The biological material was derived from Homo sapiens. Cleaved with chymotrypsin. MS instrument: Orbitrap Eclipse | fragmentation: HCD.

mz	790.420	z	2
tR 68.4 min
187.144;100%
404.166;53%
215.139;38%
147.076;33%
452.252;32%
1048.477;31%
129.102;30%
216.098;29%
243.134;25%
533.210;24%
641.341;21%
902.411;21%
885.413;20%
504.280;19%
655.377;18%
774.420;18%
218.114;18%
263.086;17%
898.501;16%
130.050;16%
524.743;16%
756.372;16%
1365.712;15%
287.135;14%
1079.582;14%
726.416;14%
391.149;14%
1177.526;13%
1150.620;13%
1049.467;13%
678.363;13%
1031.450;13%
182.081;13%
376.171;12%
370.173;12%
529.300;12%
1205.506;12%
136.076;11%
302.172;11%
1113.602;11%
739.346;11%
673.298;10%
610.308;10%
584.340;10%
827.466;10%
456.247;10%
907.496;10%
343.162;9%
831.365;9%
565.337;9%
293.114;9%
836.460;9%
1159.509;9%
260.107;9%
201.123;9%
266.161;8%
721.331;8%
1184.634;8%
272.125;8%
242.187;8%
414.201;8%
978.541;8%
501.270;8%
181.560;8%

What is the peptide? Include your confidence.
{"TISQATAAGDVIKAAY": 0.99}

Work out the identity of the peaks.
y1+ = 182.08, y4+ = 452.25, y5+ = 565.34, y8+ = 836.46, y9+ = 907.50, y10+ = 978.54, y11+ = 1079.58, y12+ = 1150.62, y14+ = 1365.71, b2+ = 215.14, b3+ = 302.17, b5+ = 501.27, a2+ = 187.14, internal-GDV = 272.13, internal-SQA = 287.14, internal-AGDV = 343.16, Imm-Y = 136.08

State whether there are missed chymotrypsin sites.
It has none.

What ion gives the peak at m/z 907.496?
The peak at m/z 907.496 belongs to y9+, i.e. the last 9 residues (AGDVIKAAY), charge 1+.

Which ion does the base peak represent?
At m/z 187.144: a2+, corresponding to the first 2 residues (TI), charge 1+, minus CO.